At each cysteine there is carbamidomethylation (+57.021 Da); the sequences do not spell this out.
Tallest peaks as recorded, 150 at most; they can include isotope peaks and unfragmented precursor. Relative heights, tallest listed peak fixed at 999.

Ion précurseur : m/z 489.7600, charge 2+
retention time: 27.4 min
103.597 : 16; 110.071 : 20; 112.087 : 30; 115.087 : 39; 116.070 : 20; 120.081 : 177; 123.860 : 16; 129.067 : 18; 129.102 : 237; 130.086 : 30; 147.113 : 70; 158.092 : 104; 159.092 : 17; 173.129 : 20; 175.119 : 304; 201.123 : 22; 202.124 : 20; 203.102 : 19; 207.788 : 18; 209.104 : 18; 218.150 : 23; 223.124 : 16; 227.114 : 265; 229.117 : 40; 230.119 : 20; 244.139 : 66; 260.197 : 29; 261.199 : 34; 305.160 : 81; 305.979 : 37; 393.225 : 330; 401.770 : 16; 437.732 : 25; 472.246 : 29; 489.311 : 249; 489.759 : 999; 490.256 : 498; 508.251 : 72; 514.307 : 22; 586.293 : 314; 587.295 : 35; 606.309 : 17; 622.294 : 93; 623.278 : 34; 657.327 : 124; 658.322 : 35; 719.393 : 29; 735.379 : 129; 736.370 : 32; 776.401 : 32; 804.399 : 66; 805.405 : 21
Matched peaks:
* 489.759 = parent++
* 393.225 = y3
* 586.293 = b5
* 175.119 = y1
* 227.114 = b2-NH3
* 120.081 = imm(F)
* 735.379 = y6
* 657.327 = b6
* 158.092 = y1-NH3
* 622.294 = y5
* 305.160 = y2-NH3
* 508.251 = y4
* 804.399 = b7
* 244.139 = b2
* 587.295 = b5 13C
* 776.401 = a7
* 112.087 = imm(R-NH3)
* 437.732 = y7-NH3++
* 805.405 = b7 13C
Match: SRINDAFR, probability 99%
Elemental formula: C41H67N15O13
Monoisotopic mass: 977.5043 Da
Share of listed intensity explained: 65%
Cleavages seen: 6 of 7
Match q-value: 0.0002
From protein: Angiotensin-converting enzyme 2 (ACE2, Q9BYF1)
Order taken from the database: S1-R2

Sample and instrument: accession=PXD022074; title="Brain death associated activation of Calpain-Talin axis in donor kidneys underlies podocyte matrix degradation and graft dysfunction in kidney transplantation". The biological material was derived from Homo sapiens. Sample conditions: run type: fraction series; material: kidney cortex biopsy, pooled; fraction: gel slice 07. The protease here was trypsin. Run on Q Exactive HF.